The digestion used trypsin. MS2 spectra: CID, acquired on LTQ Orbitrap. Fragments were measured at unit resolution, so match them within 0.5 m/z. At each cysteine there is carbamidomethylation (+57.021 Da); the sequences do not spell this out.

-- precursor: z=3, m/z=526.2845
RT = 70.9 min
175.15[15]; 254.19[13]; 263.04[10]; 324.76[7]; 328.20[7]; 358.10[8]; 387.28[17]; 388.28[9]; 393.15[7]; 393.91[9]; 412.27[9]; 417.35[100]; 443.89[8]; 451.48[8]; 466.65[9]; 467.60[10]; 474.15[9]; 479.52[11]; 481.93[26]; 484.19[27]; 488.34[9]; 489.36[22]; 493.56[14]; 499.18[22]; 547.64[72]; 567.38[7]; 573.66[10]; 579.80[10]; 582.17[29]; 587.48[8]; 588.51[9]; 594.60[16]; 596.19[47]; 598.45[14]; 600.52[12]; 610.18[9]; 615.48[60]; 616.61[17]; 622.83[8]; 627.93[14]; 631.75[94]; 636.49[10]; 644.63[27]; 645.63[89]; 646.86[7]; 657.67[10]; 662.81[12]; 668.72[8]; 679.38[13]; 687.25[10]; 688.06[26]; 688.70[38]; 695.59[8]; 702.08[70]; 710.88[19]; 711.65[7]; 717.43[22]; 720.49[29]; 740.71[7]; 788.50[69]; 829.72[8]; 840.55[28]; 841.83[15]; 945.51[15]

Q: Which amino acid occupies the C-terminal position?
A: It is arginine (R).

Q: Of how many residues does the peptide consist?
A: The peptide is 13 residues long.

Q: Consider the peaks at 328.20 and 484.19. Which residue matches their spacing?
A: The separation is 155.99, consistent with arginine (R) at residue mass 156.10.

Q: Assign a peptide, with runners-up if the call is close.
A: (-17.03)-QSERPRPQPMVLR
Chance of being right: 99%

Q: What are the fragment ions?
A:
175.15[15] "y1"; 254.19[13] "none"; 263.04[10] "none"; 324.76[7] "none"; 328.20[7] "b3"; 358.10[8] "none"; 387.28[17] "y3"; 388.28[9] "none"; 393.15[7] "none"; 393.91[9] "none"; 412.27[9] "none"; 417.35[100] "y10 3+ or b7 2+"; 443.89[8] "none"; 451.48[8] "none"; 466.65[9] "none"; 467.60[10] "none"; 474.15[9] "none"; 479.52[11] "none"; 481.93[26] "b8 2+"; 484.19[27] "b4"; 488.34[9] "none"; 489.36[22] "none"; 493.56[14] "none"; 499.18[22] "y8 2+"; 547.64[72] "y9 2+"; 567.38[7] "none"; 573.66[10] "none"; 579.80[10] "none"; 582.17[29] "none"; 587.48[8] "none"; 588.51[9] "none"; 594.60[16] "none"; 596.19[47] "b10 2+"; 598.45[14] "none"; 600.52[12] "none"; 610.18[9] "none"; 615.48[60] "y5"; 616.61[17] "y5 M+1"; 622.83[8] "none"; 627.93[14] "none"; 631.75[94] "none"; 636.49[10] "none"; 644.63[27] "none"; 645.63[89] "b11 2+"; 646.86[7] "none"; 657.67[10] "none"; 662.81[12] "none"; 668.72[8] "none"; 679.38[13] "none"; 687.25[10] "none"; 688.06[26] "none"; 688.70[38] "none"; 695.59[8] "none"; 702.08[70] "b12 2+"; 710.88[19] "none"; 711.65[7] "none"; 717.43[22] "none"; 720.49[29] "none"; 740.71[7] "none"; 788.50[69] "none"; 829.72[8] "none"; 840.55[28] "y7"; 841.83[15] "none"; 945.51[15] "none"

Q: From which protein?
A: Synaptic Ras GTPase activating protein 1 (SYNGAP1, F1MBI8), residues 738 to 750.

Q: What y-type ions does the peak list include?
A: y1, y3, y5, y7, y8 and y9.